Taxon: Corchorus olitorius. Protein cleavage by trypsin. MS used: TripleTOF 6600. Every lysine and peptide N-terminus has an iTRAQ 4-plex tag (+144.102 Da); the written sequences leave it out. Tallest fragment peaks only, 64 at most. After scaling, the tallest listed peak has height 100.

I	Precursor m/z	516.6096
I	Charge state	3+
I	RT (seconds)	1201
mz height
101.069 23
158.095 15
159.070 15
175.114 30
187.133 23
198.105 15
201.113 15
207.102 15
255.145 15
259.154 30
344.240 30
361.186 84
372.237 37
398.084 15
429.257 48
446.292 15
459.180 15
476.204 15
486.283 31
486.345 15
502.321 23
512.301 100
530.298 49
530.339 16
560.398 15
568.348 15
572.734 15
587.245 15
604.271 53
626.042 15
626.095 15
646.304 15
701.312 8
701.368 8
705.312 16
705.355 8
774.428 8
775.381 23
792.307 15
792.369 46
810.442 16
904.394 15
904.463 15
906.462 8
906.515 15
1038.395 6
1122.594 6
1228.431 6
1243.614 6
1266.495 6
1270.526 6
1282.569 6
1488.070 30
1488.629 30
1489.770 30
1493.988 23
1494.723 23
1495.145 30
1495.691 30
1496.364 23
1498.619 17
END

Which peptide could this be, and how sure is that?
1. GGLGTLLSTGADGER | very strong, 99%

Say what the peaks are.
512.301: b5-H2O+; 361.186: y3+; 604.271: y6+; 530.298: b5+; 429.257: b4+; 792.369: y8+; 372.237: b3+; 175.114: y1+; 259.154: b2+; 344.240: a3+; 705.312: y7+; 158.095: y1-NH3+; 459.180: y4-NH3+; 476.204: y4+; 587.245: y6-NH3+

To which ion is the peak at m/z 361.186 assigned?
m/z 361.186 is due to y3+, that is, the last 3 residues (GER), charge 1+.

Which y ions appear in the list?
y1, y3, y4, y6, y7 and y8.

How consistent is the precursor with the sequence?
Computed m/z 516.6097, giving -0.2 ppm error.

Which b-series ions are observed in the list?
b2, b3, b4 and b5.